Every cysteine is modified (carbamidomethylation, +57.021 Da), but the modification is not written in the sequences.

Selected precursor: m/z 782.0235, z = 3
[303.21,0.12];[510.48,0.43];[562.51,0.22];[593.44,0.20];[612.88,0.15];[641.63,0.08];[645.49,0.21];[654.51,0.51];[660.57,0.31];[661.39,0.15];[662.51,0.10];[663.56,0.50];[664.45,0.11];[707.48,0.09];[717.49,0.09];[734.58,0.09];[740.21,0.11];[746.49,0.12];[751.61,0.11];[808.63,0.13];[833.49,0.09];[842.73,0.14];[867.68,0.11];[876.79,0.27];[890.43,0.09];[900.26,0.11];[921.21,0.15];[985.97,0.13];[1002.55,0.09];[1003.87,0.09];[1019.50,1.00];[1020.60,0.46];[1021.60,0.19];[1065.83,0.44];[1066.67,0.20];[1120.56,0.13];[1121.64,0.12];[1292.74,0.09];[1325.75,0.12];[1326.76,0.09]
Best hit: GRPGPQPW[Oxidation]CATTPNFDQDQR (uncertain); alternatively GRP[Oxidation]GPQPWCATTPNFDQDQR (outside chance); alternatively GRPGPQP[Oxidation]WCATTPNFDQDQR (outside chance)
Labelled peaks, taking the likeliest candidate:
[303.21,0.12] <y2>;[510.48,0.43] <y8^2+>;[562.51,0.22] <b10^2+>;[593.44,0.20] <b6>;[612.88,0.15] <b11^2+>;[641.63,0.08] <?>;[645.49,0.21] <?>;[654.51,0.51] <b12-H2O^2+>;[660.57,0.31] <?>;[661.39,0.15] <y5>;[662.51,0.10] <?>;[663.56,0.50] <b12^2+>;[664.45,0.11] <?>;[707.48,0.09] <?>;[717.49,0.09] <?>;[734.58,0.09] <?>;[740.21,0.11] <?>;[746.49,0.12] <?>;[751.61,0.11] <?>;[808.63,0.13] <?>;[833.49,0.09] <b15-H2O^2+>;[842.73,0.14] <b15^2+>;[867.68,0.11] <y14-H2O^2+>;[876.79,0.27] <y14^2+>;[890.43,0.09] <?>;[900.26,0.11] <b16^2+>;[921.21,0.15] <?>;[985.97,0.13] <?>;[1002.55,0.09] <y8-NH3>;[1003.87,0.09] <?>;[1019.50,1.00] <y8>;[1020.60,0.46] <y8 isotope>;[1021.60,0.19] <?>;[1065.83,0.44] <y18^2+>;[1066.67,0.20] <?>;[1120.56,0.13] <y9>;[1121.64,0.12] <?>;[1292.74,0.09] <y11>;[1325.75,0.12] <b12>;[1326.76,0.09] <b12 isotope>

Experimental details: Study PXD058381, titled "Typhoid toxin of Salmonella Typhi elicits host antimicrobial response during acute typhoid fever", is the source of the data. Taxonomy: Homo sapiens. Peptides were produced with trypsin as the protease. Instrument used: LTQ Orbitrap Elite. Fragmentation used: CID. Fragment masses are of low resolution, good to about 0.5 m/z.